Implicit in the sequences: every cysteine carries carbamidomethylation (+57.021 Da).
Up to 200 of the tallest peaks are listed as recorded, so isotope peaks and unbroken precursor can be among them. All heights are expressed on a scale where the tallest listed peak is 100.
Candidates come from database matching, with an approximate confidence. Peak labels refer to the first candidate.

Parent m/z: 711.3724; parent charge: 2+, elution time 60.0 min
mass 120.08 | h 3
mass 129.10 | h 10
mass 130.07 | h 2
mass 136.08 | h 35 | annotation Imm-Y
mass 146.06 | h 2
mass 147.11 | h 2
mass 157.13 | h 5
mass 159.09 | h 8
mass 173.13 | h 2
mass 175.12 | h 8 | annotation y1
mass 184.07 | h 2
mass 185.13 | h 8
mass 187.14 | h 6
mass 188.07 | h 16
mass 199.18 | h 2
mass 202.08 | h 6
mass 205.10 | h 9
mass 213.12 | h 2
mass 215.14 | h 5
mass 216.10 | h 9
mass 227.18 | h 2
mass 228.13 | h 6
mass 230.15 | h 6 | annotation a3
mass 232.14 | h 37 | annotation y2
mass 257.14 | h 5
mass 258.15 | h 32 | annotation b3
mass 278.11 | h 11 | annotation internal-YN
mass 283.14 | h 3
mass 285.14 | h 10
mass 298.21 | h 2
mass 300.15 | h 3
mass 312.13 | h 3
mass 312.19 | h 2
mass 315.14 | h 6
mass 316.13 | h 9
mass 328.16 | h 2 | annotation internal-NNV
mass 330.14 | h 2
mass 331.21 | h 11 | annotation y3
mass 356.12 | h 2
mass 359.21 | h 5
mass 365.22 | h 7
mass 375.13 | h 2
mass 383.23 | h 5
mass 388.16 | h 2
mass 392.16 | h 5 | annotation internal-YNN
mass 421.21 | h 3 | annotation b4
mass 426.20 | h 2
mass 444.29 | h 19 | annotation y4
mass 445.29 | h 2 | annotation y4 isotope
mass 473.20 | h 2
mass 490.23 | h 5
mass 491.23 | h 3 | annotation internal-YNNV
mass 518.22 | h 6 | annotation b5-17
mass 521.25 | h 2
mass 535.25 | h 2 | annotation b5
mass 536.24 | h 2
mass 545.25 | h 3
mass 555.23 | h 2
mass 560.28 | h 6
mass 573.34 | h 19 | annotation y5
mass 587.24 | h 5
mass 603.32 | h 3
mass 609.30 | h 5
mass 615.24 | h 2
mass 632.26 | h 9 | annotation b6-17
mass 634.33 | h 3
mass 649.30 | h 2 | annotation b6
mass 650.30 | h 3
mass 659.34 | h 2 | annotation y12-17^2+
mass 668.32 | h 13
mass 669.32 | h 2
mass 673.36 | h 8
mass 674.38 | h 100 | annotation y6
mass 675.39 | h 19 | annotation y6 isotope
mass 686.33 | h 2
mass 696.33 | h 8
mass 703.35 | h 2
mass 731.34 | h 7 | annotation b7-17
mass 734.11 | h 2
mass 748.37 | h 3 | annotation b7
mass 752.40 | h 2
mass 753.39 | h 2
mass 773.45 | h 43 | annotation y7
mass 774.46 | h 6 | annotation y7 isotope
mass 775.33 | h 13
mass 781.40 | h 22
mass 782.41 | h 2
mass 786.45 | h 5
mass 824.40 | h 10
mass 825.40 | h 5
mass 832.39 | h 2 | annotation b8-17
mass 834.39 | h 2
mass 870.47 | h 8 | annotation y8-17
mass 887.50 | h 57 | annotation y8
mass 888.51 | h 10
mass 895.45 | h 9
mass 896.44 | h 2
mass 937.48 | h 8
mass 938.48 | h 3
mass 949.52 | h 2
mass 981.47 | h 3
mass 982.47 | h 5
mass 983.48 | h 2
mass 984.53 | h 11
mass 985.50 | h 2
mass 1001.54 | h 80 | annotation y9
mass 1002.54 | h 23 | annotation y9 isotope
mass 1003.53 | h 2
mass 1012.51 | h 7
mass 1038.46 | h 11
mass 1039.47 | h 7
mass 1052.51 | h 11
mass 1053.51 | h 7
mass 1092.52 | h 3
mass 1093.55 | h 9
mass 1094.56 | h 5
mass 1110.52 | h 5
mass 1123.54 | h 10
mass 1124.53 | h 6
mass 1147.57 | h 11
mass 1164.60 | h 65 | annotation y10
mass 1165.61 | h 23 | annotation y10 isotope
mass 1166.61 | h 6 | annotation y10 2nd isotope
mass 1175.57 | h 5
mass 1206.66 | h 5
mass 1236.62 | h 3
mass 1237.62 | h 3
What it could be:
1) SGIYNNVTELVGR (secure, 99%)
Modifications: none | Elemental formula: C61H100N18O21 | Share of listed intensity explained: 57%

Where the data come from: Peptides were produced with trypsin as the protease. The mass spectrometer used was Q Exactive, with HCD as the fragmentation method.